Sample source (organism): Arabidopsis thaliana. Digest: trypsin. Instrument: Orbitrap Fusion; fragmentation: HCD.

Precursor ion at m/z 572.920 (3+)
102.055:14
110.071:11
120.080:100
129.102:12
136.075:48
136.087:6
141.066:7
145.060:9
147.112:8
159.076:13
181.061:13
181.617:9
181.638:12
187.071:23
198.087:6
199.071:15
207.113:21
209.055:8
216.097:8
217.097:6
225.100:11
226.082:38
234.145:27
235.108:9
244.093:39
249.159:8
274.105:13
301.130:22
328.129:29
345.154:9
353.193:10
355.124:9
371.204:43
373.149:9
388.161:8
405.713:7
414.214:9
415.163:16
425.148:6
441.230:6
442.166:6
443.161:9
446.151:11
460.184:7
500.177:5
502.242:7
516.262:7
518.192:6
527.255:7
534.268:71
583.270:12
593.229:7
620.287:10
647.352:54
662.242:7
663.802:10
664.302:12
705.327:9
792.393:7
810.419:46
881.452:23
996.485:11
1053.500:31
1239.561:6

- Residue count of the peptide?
  The peptide has 15 residues.

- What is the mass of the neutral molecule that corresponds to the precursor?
  1715.738 Da = 3 × (m/z − 1.00728).

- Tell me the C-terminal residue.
  Lysine (K).

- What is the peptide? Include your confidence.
  ENFSGEGDAYIYHSK (confidence 0.99)

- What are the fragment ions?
  a1+ 102.055 | imm. H 110.071 | imm. F 120.080 | y1-H2O+ 129.102 | imm. Y 136.075 | internal-SG 145.060 | y1+ 147.112 | internal-GE-CO 159.076 | internal-GE 187.071 | internal-FS-CO 207.113 | a2+ 216.097 | internal-FS-H2O 217.097 | internal-HS 225.100 | b2-H2O+ 226.082 | y2+ 234.145 | internal-FS 235.108 | b2+ 244.093 | internal-SGE 274.105 | internal-YH 301.130 | y3-H2O+ 353.193 | y3+ 371.204 | b3-H2O+ 373.149 | internal-YHS 388.161 | y6++ 405.713 | internal-IYH 414.214 | y7++ 441.230 | b4-H2O+ 460.184 | y4-H2O+ 516.262 | b5-NH3+ 518.192 | y9++ 527.255 | y4+ 534.268 | y11++ 620.287 | y5+ 647.352 | y12++ 663.802 | y12++ isotope 664.302 | y6+ 810.419 | y7+ 881.452 | y8+ 996.485 | y9+ 1053.500 | y11+ 1239.561

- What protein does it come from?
  Probable NADH dehydrogenase [ubiquinone] 1 alpha subcomplex subunit 12 (At3g03100, Q9M9M9), residues 122 to 136.

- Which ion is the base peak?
  The ion observed at m/z 120.080 is imm. F. It represents the immonium ion of phenylalanine.